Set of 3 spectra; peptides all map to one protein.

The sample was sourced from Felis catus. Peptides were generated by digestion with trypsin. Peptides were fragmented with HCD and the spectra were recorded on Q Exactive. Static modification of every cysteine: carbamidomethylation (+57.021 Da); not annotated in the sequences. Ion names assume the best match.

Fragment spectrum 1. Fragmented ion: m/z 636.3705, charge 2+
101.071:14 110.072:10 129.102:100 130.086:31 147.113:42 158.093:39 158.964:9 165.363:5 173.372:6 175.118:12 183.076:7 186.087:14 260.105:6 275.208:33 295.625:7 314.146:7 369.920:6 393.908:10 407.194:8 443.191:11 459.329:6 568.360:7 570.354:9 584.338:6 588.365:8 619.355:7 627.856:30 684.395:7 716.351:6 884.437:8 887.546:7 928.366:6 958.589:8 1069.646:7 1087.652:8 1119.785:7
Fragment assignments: 101.071 is imm Q, 129.102 is y1-H2O, 130.086 is y1-NH3, 147.113 is y1, 158.093 is a2, 186.087 is b2, 275.208 is y2, 314.146 is b3, 443.191 is b4, 459.329 is y4, 588.365 is y5, 627.856 is precursor-NH3^2, 958.589 is y8
Plausible peptides:
1. NAQELKEAIKK (prob. 99%)

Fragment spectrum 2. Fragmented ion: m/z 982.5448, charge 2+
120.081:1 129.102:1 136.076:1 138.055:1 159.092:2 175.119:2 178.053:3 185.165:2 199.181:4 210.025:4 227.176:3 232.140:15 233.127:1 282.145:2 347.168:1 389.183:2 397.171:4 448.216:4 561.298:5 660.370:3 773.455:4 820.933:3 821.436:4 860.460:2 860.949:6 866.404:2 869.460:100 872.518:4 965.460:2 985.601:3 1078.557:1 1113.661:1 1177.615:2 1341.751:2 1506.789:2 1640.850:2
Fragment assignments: 175.119 is y1, 199.181 is a2, 227.176 is b2, 232.140 is y2, 282.145 is internal PPS, 347.168 is y3, 397.171 is internal PPSD, 448.216 is y4, 561.298 is y5, 660.370 is y6, 773.455 is y7, 820.933 is y15^2, 821.436 is y15^2 M+1, 860.460 is y16-H2O^2, 860.949 is y16-NH3^2, 869.460 is y16^2, 872.518 is y8, 985.601 is y9, 1113.661 is y10, 1341.751 is y12, 1640.850 is y15
Plausible peptides:
1. LLPPSDNNQIVLVITDGR (prob. 99%)

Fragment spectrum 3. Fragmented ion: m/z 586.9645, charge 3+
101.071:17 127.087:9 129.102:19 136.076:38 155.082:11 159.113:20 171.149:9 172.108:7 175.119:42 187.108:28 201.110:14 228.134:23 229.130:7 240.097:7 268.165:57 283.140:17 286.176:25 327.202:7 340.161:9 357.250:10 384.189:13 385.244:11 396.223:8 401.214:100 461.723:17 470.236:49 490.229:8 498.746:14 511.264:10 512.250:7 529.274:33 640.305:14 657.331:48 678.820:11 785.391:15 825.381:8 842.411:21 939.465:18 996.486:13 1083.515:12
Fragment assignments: 101.071 is imm Q, 127.087 is internal GP-CO, 136.076 is imm Y, 155.082 is internal GP, 159.113 is a2, 175.119 is y1, 187.108 is b2, 201.110 is y3^2, 228.134 is internal VQ, 268.165 is b3-H2O, 283.140 is internal PGQ, 286.176 is b3, 327.202 is internal VVQ, 340.161 is internal GPGQ, 357.250 is a4, 384.189 is y3-NH3, 385.244 is b4, 401.214 is y3, 461.723 is y8-NH3^2, 470.236 is y8^2, 490.229 is y9-NH3^2, 498.746 is y9^2, 511.264 is y4-H2O, 512.250 is y4-NH3, 529.274 is y4, 640.305 is y5-NH3, 657.331 is y5, 678.820 is y12-H2O^2, 785.391 is y6, 825.381 is y7-NH3, 842.411 is y7, 939.465 is y8, 996.486 is y9, 1083.515 is y10
Plausible peptides:
1. VSVVQYSGPGQQQPER (prob. 99%)

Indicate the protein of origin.
VWFA domain-containing protein (COL6A1, A0ABI8AFY4).

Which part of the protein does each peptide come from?
NAQELKEAIKK (683-693), LLPPSDNNQIVLVITDGR (714-731), VSVVQYSGPGQQQPER (872-887).

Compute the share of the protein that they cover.
Out of 1027 residues, 45; that is 4%.